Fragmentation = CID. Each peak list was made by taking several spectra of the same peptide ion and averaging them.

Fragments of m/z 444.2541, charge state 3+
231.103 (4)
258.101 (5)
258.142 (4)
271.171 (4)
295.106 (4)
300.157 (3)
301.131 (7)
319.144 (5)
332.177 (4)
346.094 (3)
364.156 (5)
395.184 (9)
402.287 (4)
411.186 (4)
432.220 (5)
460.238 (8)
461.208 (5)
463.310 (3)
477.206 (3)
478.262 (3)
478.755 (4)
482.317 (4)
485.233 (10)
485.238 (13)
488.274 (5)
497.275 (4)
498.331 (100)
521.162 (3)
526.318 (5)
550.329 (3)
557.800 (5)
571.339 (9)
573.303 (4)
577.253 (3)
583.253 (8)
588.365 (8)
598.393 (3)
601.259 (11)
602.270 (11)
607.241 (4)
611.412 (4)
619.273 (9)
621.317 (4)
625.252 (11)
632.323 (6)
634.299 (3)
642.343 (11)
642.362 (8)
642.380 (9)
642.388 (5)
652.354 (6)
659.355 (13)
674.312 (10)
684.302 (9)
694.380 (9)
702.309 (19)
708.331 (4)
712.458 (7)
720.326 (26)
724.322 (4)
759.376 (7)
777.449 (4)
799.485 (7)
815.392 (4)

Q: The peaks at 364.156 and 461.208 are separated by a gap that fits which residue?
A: A gap of 97.052 fits proline (P), residue mass 97.053.

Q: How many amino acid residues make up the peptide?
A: A total of 12 residues.

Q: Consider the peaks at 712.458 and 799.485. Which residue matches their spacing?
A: Peak-to-peak difference 87.027; matches serine (S), residue mass 87.032.

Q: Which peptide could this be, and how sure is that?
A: HPEPASTLPLLR (prob. 99%)

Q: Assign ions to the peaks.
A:
498.331 y4
611.412 y5
712.458 y6
799.485 y7
364.156 b3
461.208 b4
231.103 b4²⁺
619.273 b6
720.326 b7
271.171 y2-NH3
601.259 b6-H2O
301.131 b6-H2O²⁺
702.309 b7-H2O
815.392 b8-H2O
395.184 internal-PEPA

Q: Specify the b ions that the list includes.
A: b3, b4, b6 and b7.